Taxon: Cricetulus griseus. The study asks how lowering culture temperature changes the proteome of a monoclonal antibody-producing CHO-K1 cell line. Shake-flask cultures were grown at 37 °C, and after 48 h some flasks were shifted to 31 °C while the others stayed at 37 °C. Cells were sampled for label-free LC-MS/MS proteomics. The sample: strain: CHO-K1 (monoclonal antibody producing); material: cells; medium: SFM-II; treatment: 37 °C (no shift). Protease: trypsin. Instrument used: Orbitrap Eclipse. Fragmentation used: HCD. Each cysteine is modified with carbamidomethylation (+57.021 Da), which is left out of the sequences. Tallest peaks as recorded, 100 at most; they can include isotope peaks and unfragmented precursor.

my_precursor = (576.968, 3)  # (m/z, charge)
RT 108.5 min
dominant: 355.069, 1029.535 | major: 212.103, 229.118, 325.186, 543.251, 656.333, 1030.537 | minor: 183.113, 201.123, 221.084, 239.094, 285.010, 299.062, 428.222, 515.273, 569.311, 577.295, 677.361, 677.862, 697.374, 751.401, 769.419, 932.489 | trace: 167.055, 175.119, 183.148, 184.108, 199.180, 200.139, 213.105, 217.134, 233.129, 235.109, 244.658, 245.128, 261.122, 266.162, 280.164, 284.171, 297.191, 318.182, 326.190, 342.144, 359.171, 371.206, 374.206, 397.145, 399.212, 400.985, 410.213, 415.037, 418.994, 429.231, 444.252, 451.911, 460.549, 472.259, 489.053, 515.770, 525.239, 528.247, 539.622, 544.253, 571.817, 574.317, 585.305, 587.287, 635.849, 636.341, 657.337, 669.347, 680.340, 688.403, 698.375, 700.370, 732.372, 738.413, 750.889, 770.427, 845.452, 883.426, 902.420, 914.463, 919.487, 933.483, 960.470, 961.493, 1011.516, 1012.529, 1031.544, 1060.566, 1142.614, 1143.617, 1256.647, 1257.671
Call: LDFPNLPYLIDGSHK
How sure: confident, 99%
Competing matches: n/a
Chemical formula: C81H121N19O23 | Theoretical neutral mass: 1727.8883 Da | Bond coverage: 12 of 14 | Neutral mass: 1727.882 Da | Cleavage: one end was not made by the enzyme | Order not fixed by the main ion series: L1-D2, H14-K15
Matched peaks: 1029.535 is y9 | 212.103 is int PN | 1030.537 is y9 M+1 | 229.118 is b2 | 543.251 is y5 | 656.333 is y6 | 325.186 is int PNL | 677.361 is y12^2 | 201.123 is a2 | 428.222 is y4 | 769.419 is y7 | 932.489 is y8 | 677.862 is y12^2 M+1 | 515.273 is y9^2 | 751.401 is y7-H2O | 587.287 is b5 | 1142.614 is y10 | 515.770 is y9^2 M+1 | 544.253 is y5 M+1 | 657.337 is y6 M+1 | 359.171 is int FPN | 770.427 is y7 M+1 | 1031.544 is y9 M+2 | 700.370 is b6 | 1011.516 is y9-H2O | 261.122 is int PY | 233.129 is int PY-CO | 217.134 is int FP-CO | 1012.529 is y9-H2O M+1 | 750.889 is y13^2 | 1143.617 is y10 M+1 | 184.108 is int PN-CO | 374.206 is int LPY | 326.190 is int PNL M+1 | 585.305 is int PNLPY | 451.911 is y12^3 | 245.128 is int FP | 284.171 is y2 | 960.470 is b8 | 525.239 is y5-H2O | 266.162 is y2-H2O | 1256.647 is y11 | 371.206 is y3 | 571.817 is y10^2 | 914.463 is y8-H2O | 213.105 is int PN M+1 | 397.145 is int DGSH | 410.213 is y4-H2O